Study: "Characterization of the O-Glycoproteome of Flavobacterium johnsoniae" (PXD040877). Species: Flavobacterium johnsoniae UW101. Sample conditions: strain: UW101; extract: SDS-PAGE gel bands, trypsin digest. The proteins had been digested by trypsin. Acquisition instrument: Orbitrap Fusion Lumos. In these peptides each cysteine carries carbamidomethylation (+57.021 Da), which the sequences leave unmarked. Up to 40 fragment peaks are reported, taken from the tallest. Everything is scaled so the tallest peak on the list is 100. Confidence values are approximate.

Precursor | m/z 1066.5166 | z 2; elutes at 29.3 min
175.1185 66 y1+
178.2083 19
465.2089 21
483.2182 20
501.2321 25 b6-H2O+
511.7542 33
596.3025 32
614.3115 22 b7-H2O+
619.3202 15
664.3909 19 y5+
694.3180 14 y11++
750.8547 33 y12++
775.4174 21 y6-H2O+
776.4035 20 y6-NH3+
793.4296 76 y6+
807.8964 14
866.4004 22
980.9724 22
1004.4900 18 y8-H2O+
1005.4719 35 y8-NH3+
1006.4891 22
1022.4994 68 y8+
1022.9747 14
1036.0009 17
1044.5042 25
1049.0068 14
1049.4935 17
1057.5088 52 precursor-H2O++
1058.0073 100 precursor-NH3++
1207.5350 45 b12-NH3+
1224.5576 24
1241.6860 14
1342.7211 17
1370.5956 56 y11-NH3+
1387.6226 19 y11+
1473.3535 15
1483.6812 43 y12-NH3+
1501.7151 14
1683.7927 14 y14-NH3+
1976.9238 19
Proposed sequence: ATGTTSILYSDNDEYVARR
Estimated confidence: 90%
Chemical formula: C90H142N26O34; Calculated monoisotopic mass: 2131.0182 Da; Intensity explained: 64%; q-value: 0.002